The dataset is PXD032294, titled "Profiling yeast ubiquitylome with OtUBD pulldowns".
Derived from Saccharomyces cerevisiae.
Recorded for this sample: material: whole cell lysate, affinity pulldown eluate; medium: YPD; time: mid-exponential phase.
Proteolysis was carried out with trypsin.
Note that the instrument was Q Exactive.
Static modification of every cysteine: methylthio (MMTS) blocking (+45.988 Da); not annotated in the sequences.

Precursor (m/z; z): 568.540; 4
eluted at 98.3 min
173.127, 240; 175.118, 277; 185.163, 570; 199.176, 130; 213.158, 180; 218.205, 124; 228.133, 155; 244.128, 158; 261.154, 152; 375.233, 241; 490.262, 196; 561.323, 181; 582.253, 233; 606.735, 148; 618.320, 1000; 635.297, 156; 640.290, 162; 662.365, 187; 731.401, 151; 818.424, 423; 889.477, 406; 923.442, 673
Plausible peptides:
- DGGYKHVNEPTAIASLQDTVR - probable
Calculated monoisotopic mass: 2270.1291 Da
Share of listed intensity explained: 49%
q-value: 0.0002
Taxon: Saccharomyces cerevisiae
Neutral mass: 2270.131 Da
Order not fixed by the main ion series: D1-A12, T19-V20
Labelled peaks:
173.127, 240 <unassigned>; 175.118, 277 <y1+>; 185.163, 570 <unassigned>; 199.176, 130 <unassigned>; 213.158, 180 <unassigned>; 218.205, 124 <unassigned>; 228.133, 155 <unassigned>; 244.128, 158 <unassigned>; 261.154, 152 <unassigned>; 375.233, 241 <y3+>; 490.262, 196 <y4+>; 561.323, 181 <unassigned>; 582.253, 233 <unassigned>; 606.735, 148 <unassigned>; 618.320, 1000 <y5+>; 635.297, 156 <b12++>; 640.290, 162 <b6-H2O+>; 662.365, 187 <unassigned>; 731.401, 151 <y6+>; 818.424, 423 <y7+>; 889.477, 406 <y8+>; 923.442, 673 <unassigned>